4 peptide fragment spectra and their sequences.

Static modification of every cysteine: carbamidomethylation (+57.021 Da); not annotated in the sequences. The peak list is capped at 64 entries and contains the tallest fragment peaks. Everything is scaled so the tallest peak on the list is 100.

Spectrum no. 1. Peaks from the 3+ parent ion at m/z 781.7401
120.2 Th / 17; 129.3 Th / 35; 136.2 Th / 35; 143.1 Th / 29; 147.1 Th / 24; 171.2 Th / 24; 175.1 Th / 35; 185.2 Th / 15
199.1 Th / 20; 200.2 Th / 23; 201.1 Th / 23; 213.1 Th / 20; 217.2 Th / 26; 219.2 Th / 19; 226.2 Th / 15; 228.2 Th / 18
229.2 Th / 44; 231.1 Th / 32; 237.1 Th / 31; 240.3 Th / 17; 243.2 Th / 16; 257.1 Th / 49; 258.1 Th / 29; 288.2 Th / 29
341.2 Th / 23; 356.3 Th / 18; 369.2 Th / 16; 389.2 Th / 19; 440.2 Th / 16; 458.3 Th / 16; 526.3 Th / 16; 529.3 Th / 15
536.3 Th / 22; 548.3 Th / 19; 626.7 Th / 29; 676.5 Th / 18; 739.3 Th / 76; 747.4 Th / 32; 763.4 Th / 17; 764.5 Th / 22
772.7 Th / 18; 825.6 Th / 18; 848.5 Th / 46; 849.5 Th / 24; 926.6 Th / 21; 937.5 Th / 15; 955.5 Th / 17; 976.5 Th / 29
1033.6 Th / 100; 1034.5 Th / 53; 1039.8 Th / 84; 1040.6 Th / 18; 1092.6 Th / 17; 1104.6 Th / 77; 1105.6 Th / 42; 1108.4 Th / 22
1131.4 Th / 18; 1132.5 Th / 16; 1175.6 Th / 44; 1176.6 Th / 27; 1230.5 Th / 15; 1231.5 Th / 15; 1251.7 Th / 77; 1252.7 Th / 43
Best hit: KHDEASSLSHPDLTSVIHLTR
Probability: 99%
PTMs: none | Error: +0.3 ppm | Intensity explained: 26% | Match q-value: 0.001
Fragment assignments:
mz,ion
1039.8,y9 or y19++
1251.7,y11
739.3,y20+++
1252.7,y11 13C
175.1,y1
626.7,y11++
1108.4,y20++
926.6,y8
389.2,y3
825.6,y7
1092.6,b10
955.5,b9
526.3,y4
937.5,b9-H2O

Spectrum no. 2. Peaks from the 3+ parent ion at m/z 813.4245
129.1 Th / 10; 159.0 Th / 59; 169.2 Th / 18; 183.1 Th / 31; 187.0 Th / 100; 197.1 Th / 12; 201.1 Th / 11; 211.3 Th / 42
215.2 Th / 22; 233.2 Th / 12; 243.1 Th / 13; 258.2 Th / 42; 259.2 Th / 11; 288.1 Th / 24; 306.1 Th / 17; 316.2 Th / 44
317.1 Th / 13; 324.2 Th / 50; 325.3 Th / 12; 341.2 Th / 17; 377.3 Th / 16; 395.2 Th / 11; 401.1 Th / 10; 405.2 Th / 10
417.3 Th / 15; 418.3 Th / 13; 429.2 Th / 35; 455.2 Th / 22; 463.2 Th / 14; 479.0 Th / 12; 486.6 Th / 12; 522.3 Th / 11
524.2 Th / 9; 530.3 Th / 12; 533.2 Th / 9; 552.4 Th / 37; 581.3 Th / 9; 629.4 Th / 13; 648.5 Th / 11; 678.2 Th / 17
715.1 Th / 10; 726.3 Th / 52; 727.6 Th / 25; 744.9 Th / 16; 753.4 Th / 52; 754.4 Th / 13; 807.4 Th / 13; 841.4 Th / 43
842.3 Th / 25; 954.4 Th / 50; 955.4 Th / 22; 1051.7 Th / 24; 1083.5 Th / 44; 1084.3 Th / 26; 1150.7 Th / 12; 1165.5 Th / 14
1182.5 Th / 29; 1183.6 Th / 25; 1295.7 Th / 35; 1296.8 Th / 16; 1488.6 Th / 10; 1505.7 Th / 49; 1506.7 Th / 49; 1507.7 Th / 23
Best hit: GEELFTGVVPILVELDGDVNGHK via the M+1 peak
Probability: 90%
PTMs: none | Intensity explained: 64%
Fragment assignments:
mz,ion
187.0,b2
159.0,a2
753.4,y14++
726.3,y7
324.2,y3-NH3
954.4,y9
1506.7,y14 13C
1505.7,y14
316.2,b3
1083.5,y10
841.4,y8
429.2,b4
1295.7,y12
1182.5,y11
1084.3,y10 13C
842.3,y8 13C
1183.6,y11 13C
288.1,a3
215.2,b4++
955.4,y9 13C
455.2,y4
169.2,b2-H2O
341.2,y3
678.2,b13++
1296.8,y12 13C
417.3,b8++
807.4,precursor-H2O+++
395.2,y11+++
648.5,y12++
129.1,y1-H2O

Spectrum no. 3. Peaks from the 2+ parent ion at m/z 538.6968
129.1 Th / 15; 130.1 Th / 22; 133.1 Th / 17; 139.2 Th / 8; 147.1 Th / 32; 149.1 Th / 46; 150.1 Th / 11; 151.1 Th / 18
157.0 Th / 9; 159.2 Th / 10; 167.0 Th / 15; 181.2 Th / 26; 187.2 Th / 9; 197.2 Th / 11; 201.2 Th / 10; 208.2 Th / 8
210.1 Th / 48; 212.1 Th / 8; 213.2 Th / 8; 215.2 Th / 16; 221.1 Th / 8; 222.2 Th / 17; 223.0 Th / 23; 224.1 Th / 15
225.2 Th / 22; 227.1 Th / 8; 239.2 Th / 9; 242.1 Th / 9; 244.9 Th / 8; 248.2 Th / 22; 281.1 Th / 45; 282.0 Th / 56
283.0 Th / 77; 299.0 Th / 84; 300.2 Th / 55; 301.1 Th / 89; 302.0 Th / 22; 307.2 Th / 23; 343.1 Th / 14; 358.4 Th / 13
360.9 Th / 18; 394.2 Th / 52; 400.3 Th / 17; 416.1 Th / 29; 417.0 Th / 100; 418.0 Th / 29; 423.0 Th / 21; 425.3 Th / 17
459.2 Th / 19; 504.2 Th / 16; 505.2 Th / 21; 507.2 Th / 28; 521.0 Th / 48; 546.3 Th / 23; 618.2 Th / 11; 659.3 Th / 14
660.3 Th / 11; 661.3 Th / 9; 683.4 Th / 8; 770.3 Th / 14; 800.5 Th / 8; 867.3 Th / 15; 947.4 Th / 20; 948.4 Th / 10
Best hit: QGDGDCHCK
Probability: 90%
PTMs: only the fixed ones | Error: -1.9 ppm | Intensity explained: 18% | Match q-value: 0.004
Fragment assignments:
mz,ion
301.1,b3
283.0,b3-H2O
147.1,y1
307.2,y2
130.1,y1-NH3
129.1,y1-H2O
770.3,b7

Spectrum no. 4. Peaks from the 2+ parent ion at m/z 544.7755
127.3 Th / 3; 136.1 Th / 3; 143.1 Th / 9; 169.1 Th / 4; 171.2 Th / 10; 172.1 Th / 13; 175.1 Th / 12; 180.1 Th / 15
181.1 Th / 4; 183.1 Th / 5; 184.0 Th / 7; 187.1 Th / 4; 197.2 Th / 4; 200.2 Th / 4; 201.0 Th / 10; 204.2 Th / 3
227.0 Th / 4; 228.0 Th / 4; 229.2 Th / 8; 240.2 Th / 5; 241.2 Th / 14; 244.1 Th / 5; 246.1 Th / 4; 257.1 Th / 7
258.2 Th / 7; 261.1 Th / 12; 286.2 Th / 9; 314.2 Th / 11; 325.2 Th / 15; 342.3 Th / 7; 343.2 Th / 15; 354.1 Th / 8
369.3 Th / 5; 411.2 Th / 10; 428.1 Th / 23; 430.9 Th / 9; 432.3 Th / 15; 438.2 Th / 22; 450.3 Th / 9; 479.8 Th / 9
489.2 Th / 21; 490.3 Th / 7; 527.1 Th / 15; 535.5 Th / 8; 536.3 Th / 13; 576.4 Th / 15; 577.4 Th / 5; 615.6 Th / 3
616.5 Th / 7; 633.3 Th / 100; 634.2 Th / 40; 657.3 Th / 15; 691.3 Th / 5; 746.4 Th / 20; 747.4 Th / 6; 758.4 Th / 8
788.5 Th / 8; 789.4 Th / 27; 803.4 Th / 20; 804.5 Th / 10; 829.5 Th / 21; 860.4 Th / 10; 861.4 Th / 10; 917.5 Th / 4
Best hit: (+42.01)-AGGGGDLSTRR
Probability: 98%
PTMs: acetylation on the N-terminus | Error: -0.5 ppm | Intensity explained: 14% | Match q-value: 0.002
Fragment assignments:
mz,ion
432.3,y3
657.3,b8
175.1,y1
314.2,y2-NH3 or a5
171.2,b2
143.1,a2
758.4,b9
342.3,b5
257.1,a4
200.2,a3
228.0,b3

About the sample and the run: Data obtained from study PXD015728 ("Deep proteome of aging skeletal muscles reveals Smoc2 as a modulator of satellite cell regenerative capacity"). This one is from Homo sapiens. Enzyme used for proteolysis: trypsin. Data acquired on Orbitrap Fusion Lumos. Fragment masses are of low resolution, good to about 0.5 m/z.